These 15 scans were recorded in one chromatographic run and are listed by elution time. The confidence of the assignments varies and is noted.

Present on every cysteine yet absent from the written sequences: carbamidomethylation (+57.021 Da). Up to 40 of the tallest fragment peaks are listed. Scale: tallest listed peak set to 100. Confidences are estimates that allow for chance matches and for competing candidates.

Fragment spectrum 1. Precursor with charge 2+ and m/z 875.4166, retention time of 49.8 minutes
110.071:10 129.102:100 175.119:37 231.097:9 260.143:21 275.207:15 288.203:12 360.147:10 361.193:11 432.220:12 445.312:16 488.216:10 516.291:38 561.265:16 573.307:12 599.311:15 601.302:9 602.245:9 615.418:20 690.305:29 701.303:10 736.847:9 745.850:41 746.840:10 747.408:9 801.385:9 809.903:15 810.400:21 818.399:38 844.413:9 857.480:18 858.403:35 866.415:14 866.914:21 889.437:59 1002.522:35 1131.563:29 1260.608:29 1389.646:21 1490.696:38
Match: MKTEEELAKEEQER - 0.99
Monoisotopic mass: 1748.8251 Da
Matched intensity: 58%
Protein: Nucleolar protein 14 (Nop14, Q8R3N1)
Species: Mus musculus
Neutral mass: 1748.819 Da
What each peak is:
* 889.437 = y7+
* 745.850 = y12++
* 1490.696 = y12+
* 818.399 = y6+
* 175.119 = y1+
* 1002.522 = y8+
* 1131.563 = y9+
* 1260.608 = y10+
* 690.305 = y5+
* 1389.646 = y11+
* 810.400 = y13++ 13C
* 260.143 = b2+
* 866.914 = parent-NH3++
* 561.265 = y4+
* 809.903 = y13++
* 866.415 = parent-H2O++
* 432.220 = y3+
* 361.193 = b3+
* 602.245 = b5-NH3+
* 736.847 = y12-H2O++
* 231.097 = TE internal

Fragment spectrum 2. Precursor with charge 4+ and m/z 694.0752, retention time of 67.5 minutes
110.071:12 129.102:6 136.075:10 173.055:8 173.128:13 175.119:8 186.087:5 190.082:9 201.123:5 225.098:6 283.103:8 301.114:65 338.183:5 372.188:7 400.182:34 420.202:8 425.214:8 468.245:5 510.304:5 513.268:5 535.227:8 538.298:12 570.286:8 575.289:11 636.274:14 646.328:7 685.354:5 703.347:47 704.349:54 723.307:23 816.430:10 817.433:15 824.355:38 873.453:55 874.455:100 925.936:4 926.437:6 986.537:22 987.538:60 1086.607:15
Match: SLSHLPLHSNKEDGYDGVTSTDNMR - 0.90
Monoisotopic mass: 2772.2773 Da
Matched intensity: 25%
Protein: Transmembrane protein 106B (Tmem106b, Q80X71)
Species: Mus musculus
Neutral mass: 2772.272 Da
What each peak is:
* 824.355 = y7+
* 723.307 = y6+
* 636.274 = y5+
* 173.128 = a2+
* 538.298 = b5+
* 110.071 = imm H
* 136.075 = imm Y
* 425.214 = b4+
* 420.202 = y3+
* 175.119 = y1+
* 535.227 = y4+
* 372.188 = NKE internal
* 926.437 = b17++ 13C
* 338.183 = LSH internal
* 510.304 = a5+
* 201.123 = b2+
* 925.936 = b17++
Another precursor seems to contribute: DGQVIGIGAGQQSR (2+), giving b2+ 173.055, b3+ 301.114, b4+ 400.182, b5+ 513.268, b6+ 570.286, y5+ 575.289, y6+ 646.328, y7+ 703.347, y8+ 816.430, y9+ 873.453, y10+ 986.537

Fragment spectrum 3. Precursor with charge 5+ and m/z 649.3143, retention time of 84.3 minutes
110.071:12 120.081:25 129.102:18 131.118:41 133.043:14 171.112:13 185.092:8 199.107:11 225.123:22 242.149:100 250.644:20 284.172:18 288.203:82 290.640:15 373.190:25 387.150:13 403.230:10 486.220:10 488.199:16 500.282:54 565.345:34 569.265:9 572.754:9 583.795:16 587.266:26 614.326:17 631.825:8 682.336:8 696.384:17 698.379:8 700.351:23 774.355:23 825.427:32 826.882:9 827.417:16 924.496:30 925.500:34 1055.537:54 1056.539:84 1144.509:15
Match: TPSSDVLVFDYTKHPAKPDPSGECNPDLR - 0.90
Monoisotopic mass: 3241.5350 Da
Matched intensity: 41%
Protein: Histone-binding protein RBBP7 (Rbbp7, Q60973)
Species: Mus musculus
Neutral mass: 3241.535 Da
What each peak is:
* 288.203 = y2+
* 500.282 = y4+
* 587.266 = b6+
* 120.081 = imm F
* 700.351 = b7+
* 774.355 = y6+
* 250.644 = y4++
* 614.326 = y5+
* 488.199 = b5+
* 1144.509 = y10+
* 133.043 = imm C(cam)
* 387.150 = PSSD internal
* 171.112 = a2+
* 110.071 = imm H
* 199.107 = b2+
* 403.230 = y3+
* 486.220 = PSSDV internal
* 826.882 = y15++
* 572.754 = y10++
* 682.336 = b7-H2O+
Another precursor seems to contribute: LQMVEMPLAHK (2+), giving b2+ 242.149, y2+ 284.172, b3+ 373.190, y5+ 565.345, y6+ 696.384, y7+ 825.427, y8+ 924.496, y9+ 1055.537

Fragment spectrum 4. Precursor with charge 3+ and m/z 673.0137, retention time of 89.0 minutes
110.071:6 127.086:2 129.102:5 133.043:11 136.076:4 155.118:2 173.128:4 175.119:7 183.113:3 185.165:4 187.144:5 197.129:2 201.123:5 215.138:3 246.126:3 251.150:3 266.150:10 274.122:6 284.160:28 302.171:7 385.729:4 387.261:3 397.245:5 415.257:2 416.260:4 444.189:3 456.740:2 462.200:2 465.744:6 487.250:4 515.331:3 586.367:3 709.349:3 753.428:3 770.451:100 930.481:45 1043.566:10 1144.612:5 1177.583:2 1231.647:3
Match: GPKLDIDTPDIDIHGPEGK - 0.60
Neutral mass: 2016.019 Da
What each peak is:
* 266.150 = b3-NH3+
* 110.071 = imm H
* 129.102 = y1-H2O+
* 487.250 = y5+
* 1177.583 = y11+
* 127.086 = a2+

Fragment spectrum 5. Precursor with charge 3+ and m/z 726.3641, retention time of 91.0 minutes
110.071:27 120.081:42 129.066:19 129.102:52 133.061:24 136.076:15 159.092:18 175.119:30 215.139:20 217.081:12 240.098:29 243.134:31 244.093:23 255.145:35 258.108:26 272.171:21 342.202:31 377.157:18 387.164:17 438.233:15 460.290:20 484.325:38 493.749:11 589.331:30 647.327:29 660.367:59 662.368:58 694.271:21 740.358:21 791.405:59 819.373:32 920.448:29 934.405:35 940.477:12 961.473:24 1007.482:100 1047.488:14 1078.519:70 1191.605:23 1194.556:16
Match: DQKKTQEQLASEMAELTAR - 0.99
Monoisotopic mass: 2176.0794 Da
Matched intensity: 38%
Protein: Moesin (Msn, P26041)
Species: Mus musculus
Neutral mass: 2176.070 Da
What each peak is:
* 1007.482 = y9+
* 1078.519 = y10+
* 791.405 = y7+
* 660.367 = y6+
* 175.119 = y1+
* 589.331 = y5+
* 920.448 = y8+
* 1191.605 = y11+
* 244.093 = b2+
* 460.290 = y4+
* 493.749 = b8++
Another precursor seems to contribute: EQFLDGDAWTNR (2+), giving b2+ 258.108, y5+ 647.327, y7+ 819.373, y8+ 934.405, y9+ 1047.488, y10+ 1194.556

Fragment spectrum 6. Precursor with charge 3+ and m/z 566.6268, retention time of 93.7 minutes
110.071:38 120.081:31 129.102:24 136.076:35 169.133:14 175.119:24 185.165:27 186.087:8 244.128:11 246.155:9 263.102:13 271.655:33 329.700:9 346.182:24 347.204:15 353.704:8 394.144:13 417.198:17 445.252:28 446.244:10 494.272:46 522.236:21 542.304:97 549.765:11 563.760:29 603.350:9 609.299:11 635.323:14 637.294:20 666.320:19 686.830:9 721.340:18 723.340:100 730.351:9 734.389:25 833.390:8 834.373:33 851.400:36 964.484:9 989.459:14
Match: VIKDFMIQGGDFTAR - 0.99
Monoisotopic mass: 1696.8607 Da
Matched intensity: 52%
Protein: Peptidyl-prolyl cis-trans isomerase C (Ppic, P30412)
Species: Mus musculus
Neutral mass: 1696.859 Da
What each peak is:
* 723.340 = y7+
* 494.272 = y4+
* 851.400 = y8+
* 834.373 = y8-NH3+
* 120.081 = imm F
* 185.165 = a2+
* 734.389 = b6+
* 175.119 = y1+
* 522.236 = KDFM internal
* 666.320 = y6+
* 417.198 = y8-H2O++
* 347.204 = y3+
* 263.102 = DF internal
* 394.144 = DFM internal
* 244.128 = KD internal
* 609.299 = y5+
* 603.350 = b5+
* 246.155 = y2+
* 964.484 = y9+
* 186.087 = QG internal
* 833.390 = y8-H2O+
Another precursor seems to contribute: TPAKEEDAFHFVSYVPVNGR (4+), giving y3+ 346.182, y4+ 445.252, y5+ 542.304, b9+ 989.459

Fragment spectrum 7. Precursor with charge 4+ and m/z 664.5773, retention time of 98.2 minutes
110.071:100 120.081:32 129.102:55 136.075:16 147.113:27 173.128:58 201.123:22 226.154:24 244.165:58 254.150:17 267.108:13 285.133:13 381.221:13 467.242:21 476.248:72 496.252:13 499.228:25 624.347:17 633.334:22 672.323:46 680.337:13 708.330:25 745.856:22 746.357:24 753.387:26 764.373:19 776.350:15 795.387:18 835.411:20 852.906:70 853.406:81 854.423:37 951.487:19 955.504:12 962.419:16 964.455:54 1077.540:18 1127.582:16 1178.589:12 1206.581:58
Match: VREFTMAEIEHFVDPTEKDHPK - 0.99
Monoisotopic mass: 2654.2799 Da
Matched intensity: 82%
Protein: Glycine--tRNA ligase (Gars1, Q9CZD3)
Species: Mus musculus
Neutral mass: 2654.280 Da
What each peak is:
* 110.071 = imm H
* 853.406 = b14++ 13C
* 476.248 = y8++
* 852.906 = b14++
* 244.165 = y2+
* 1206.581 = b10+
* 129.102 = y1-H2O+
* 964.455 = b8+
* 672.323 = b11++
* 120.081 = b2-NH3++
* 147.113 = y1+
* 753.387 = y6+
* 708.330 = PTEKDH internal
* 499.228 = HFVD internal
* 226.154 = y2-H2O+
* 746.357 = b6-H2O+
* 633.334 = b5+
* 745.856 = b12++
* 467.242 = y8-H2O++
* 835.411 = b7+
* 764.373 = b6+
* 951.487 = y8+
* 795.387 = b13++
* 1077.540 = b9+
* 624.347 = y5+
* 381.221 = y3+
* 267.108 = EH internal
* 285.133 = HF internal
* 496.252 = y4+
* 1178.589 = a10+

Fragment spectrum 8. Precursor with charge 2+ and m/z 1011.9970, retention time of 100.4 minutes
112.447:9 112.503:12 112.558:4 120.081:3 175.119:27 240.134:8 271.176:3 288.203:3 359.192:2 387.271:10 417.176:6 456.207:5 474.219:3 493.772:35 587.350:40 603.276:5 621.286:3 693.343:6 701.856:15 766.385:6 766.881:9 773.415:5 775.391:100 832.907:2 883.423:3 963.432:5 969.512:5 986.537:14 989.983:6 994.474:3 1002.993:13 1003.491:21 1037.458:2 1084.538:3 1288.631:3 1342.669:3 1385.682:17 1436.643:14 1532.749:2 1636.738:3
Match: GTVTDFPGFDGRADAEVLR - 0.99
Monoisotopic mass: 2021.9807 Da
Matched intensity: 90%
Protein: Annexin A5 (Anxa5, P48036)
Species: Mus musculus
Neutral mass: 2021.979 Da
What each peak is:
* 775.391 = y14++
* 587.350 = y5+
* 493.772 = y9++
* 175.119 = y1+
* 1003.491 = parent-NH3++
* 1385.682 = y13-NH3+
* 701.856 = y13++
* 1436.643 = b14+
* 986.537 = y9+
* 1002.993 = parent-H2O++
* 387.271 = y3+
* 766.881 = y14-NH3++
* 240.134 = b3-H2O+
* 417.176 = DFPG internal
* 693.343 = y13-NH3++
* 766.385 = y14-H2O++
* 969.512 = y9-NH3+
* 603.276 = b6-H2O+
* 773.415 = y7+
* 456.207 = b5-H2O+
* 1288.631 = y12-NH3+
* 271.176 = y2-NH3+
* 474.219 = b5+
* 621.286 = b6+
* 120.081 = imm F
* 288.203 = y2+
* 1084.538 = y10-NH3+
* 883.423 = y16++
* 1532.749 = y14-NH3+
* 359.192 = b4+
* 832.907 = y15++
* 1037.458 = b10+

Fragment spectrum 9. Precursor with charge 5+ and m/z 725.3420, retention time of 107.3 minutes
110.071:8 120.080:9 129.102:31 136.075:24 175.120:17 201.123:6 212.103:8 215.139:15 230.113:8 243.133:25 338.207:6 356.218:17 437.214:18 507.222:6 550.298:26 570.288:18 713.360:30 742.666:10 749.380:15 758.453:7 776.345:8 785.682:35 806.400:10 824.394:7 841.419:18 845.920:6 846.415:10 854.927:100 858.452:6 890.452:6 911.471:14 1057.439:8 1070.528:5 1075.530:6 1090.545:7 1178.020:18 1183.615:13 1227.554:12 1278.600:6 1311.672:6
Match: LKECEDTHLGEEVDRNWNEVVTQQYLFDR - 0.90
Monoisotopic mass: 3621.6794 Da
Matched intensity: 44%
Protein: Nardilysin (Nrdc, Q8BHG1)
Species: Mus musculus
Neutral mass: 3621.674 Da
What each peak is:
* 785.682 = b19+++
* 713.360 = y5+
* 550.298 = y4+
* 136.075 = imm Y
* 841.419 = y6+
* 437.214 = y3+
* 1178.020 = b19++
* 175.120 = y1+
* 1227.554 = b20++
* 742.666 = b18+++
* 120.080 = imm F
* 212.103 = TQ-H2O internal
* 230.113 = TQ internal
* 110.071 = imm H
* 824.394 = y6-NH3+
* 201.123 = VT internal
* 507.222 = b8++
* 1070.528 = y8+

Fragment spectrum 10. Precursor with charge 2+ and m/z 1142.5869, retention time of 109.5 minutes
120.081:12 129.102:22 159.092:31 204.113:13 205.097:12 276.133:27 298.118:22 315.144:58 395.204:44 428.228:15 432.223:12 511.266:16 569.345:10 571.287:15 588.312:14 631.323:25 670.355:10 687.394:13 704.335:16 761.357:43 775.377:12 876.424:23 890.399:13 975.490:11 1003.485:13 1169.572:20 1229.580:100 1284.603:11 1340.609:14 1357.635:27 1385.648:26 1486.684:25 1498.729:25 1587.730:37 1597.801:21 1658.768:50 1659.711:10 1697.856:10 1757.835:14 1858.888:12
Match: GVVNFAVVITDGHVTGSPCGGIK - 0.90
Monoisotopic mass: 2283.1682 Da
Matched intensity: 29%
Protein: Collagen alpha-2(VI) chain (Col6a2, Q02788)
Species: Mus musculus
Neutral mass: 2283.159 Da
What each peak is:
* 1385.648 = y14+
* 1498.729 = y15+
* 631.323 = y6+
* 876.424 = y9+
* 129.102 = a2+
* 1597.801 = y16+
* 1169.572 = y12+
* 571.287 = b6-NH3+
* 588.312 = b6+
* 775.377 = y8+
* 432.223 = VNFA internal
* 120.081 = imm F
* 1284.603 = y13+
* 975.490 = y10+
* 670.355 = b7-NH3+
Another precursor seems to contribute: WQLTVATEQPELEGPPDGYR (2+), giving b2+ 315.144, y3+ 395.204, b3+ 428.228, y6+ 704.335, y7+ 761.357, y8+ 890.399, y9+ 1003.485, y11+ 1229.580, y12+ 1357.635, y13+ 1486.684, y14+ 1587.730, y15+ 1658.768, y16+ 1757.835, y17+ 1858.888

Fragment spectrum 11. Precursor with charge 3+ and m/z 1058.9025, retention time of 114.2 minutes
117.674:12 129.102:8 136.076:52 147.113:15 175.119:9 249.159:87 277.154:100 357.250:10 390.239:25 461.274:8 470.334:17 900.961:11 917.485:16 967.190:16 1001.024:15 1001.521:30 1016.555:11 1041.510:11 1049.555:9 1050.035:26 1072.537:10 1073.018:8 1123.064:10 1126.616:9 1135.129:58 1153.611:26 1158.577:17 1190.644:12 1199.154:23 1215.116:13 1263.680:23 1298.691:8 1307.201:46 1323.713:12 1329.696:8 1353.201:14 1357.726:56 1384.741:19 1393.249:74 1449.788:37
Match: YLIATSEQPIAALHRDEWLRPEDLPIK - 0.90
Monoisotopic mass: 3173.6873 Da
Matched intensity: 72%
Protein: Serine--tRNA ligase, cytoplasmic (Sars1, P26638)
Species: Mus musculus
Neutral mass: 3173.686 Da
What each peak is:
* 277.154 = b2+
* 249.159 = a2+
* 1393.249 = y24++
* 1135.129 = y19++
* 1357.726 = y23++
* 136.076 = imm Y
* 1307.201 = y22++
* 1449.788 = y25++
* 390.239 = b3+
* 1199.154 = y20++
* 1263.680 = y21++
* 1384.741 = y24-NH3++
* 470.334 = y4+
* 147.113 = y1+
* 1353.201 = b23++
* 1190.644 = y20-NH3++
* 357.250 = y3+
* 1126.616 = y19-NH3++
* 129.102 = y1-H2O+
* 461.274 = b4+
* 1298.691 = y22-NH3++

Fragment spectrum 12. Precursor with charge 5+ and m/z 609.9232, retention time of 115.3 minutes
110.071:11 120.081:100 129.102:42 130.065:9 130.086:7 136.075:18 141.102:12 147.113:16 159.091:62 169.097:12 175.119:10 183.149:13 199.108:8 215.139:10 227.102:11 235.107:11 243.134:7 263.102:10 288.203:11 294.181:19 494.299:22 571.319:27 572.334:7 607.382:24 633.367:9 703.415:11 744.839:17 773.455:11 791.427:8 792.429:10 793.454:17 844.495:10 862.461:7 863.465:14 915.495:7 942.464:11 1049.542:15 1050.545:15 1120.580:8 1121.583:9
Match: EATESFASDPILYRPVAVALDTKGPEIR - 0.60
Neutral mass: 3044.580 Da
What each peak is:
* 120.081 = imm F
* 571.319 = y5+
* 136.075 = imm Y
* 703.415 = y19+++
* 288.203 = y2+
* 175.119 = y1+
* 633.367 = y17+++
* 915.495 = y8+

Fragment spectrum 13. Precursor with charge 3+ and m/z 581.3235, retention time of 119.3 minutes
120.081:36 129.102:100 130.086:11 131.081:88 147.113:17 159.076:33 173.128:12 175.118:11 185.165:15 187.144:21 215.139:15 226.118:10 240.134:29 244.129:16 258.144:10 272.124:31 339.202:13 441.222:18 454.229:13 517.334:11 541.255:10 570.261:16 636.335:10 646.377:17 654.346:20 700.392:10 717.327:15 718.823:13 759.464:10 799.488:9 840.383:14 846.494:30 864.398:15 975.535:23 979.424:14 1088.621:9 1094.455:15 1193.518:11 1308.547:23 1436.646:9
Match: [-17.0265]-QKVDSLLESLEKIEK - 0.99
Monoisotopic mass: 1740.9509 Da
Matched intensity: 40%
Protein: Heterogeneous nuclear ribonucleoproteins C1/C2 (Hnrnpc, Q9Z204)
Species: Mus musculus
Neutral mass: 1740.949 Da
What each peak is:
* 129.102 = y1-H2O+
* 846.494 = y7+
* 240.134 = b2+
* 975.535 = y8+
* 654.346 = b6+
* 646.377 = y5+
* 147.113 = y1+
* 339.202 = b3+
* 454.229 = b4+
* 130.086 = y1-NH3+
* 517.334 = y4+
* 636.335 = b6-H2O+
* 258.144 = y2-H2O+
* 759.464 = y6+
* 1088.621 = y9+
Another precursor seems to contribute: SADGVIVSGVKDVDDFFEHER (4+), giving b2+ 159.076, y1+ 175.118, y3+ 441.222, y4+ 570.261, y5+ 717.327, y6+ 864.398, y7+ 979.424, y8+ 1094.455, y9+ 1193.518, y10+ 1308.547, y11+ 1436.646

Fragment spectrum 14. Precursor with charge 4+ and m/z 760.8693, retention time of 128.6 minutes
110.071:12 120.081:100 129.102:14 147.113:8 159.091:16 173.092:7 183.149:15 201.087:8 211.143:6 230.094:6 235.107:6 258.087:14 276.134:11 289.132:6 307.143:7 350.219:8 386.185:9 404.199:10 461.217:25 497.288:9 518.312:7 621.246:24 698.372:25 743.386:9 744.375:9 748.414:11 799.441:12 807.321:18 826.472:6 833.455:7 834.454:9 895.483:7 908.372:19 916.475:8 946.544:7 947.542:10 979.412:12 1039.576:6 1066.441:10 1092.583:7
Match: EAFQEALAAAGDKLVVVDFSATWCGPCK - 0.90
Monoisotopic mass: 3039.4470 Da
Matched intensity: 60%
Protein: Thioredoxin (Txn, P10639)
Species: Mus musculus
Neutral mass: 3039.448 Da
What each peak is:
* 120.081 = imm F
* 461.217 = y4+
* 621.246 = y5+
* 908.372 = y7+
* 807.321 = y6+
* 159.091 = imm W
* 129.102 = y1-H2O+
* 979.412 = y8+
* 276.134 = FQ internal
* 404.199 = y3+
* 1066.441 = y9+
* 386.185 = y3-H2O+
* 147.113 = y1+
* 201.087 = b2+
* 173.092 = a2+
* 307.143 = y2+
* 235.107 = FS internal
* 289.132 = y2-H2O+

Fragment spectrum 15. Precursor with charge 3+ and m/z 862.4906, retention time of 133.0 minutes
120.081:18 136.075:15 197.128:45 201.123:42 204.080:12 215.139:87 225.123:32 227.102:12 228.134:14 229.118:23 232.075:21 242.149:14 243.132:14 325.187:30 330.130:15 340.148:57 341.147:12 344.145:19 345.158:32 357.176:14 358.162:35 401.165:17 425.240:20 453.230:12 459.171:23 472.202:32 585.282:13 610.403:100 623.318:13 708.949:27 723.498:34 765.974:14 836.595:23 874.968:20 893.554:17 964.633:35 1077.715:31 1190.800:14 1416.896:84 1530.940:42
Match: EIDIDDVAAINPELLQLLPLRPK - 0.90
Monoisotopic mass: 2584.4476 Da
Matched intensity: 73%
Protein: Kinesin-like protein KIF2C (Kif2c, Q922S8)
Species: Mus musculus
Neutral mass: 2584.450 Da
What each peak is:
* 610.403 = y5+
* 215.139 = a2+
* 1416.896 = y12+
* 340.148 = b3-H2O+
* 1530.940 = y13+
* 201.123 = ID-CO internal
* 964.633 = y8+
* 358.162 = b3+
* 225.123 = b2-H2O+
* 1077.715 = y9+
* 325.187 = INP internal
* 708.949 = y12++
* 229.118 = ID internal
* 459.171 = DIDD internal
* 344.145 = DID internal
* 401.165 = DDVA internal
* 893.554 = y16++
* 330.130 = DDV internal
* 1190.800 = y10+
* 357.176 = DVAA internal
* 765.974 = y13++
* 242.149 = LQ internal
* 243.132 = b2+
* 228.134 = IN internal
* 227.102 = PE internal
* 341.147 = NPE internal

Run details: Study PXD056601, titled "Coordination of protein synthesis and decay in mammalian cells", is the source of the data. Sample organism: Mus musculus. Digested with trypsin. The peptide ions were fragmented by HCD; the mass spectrometer was Orbitrap Exploris 480.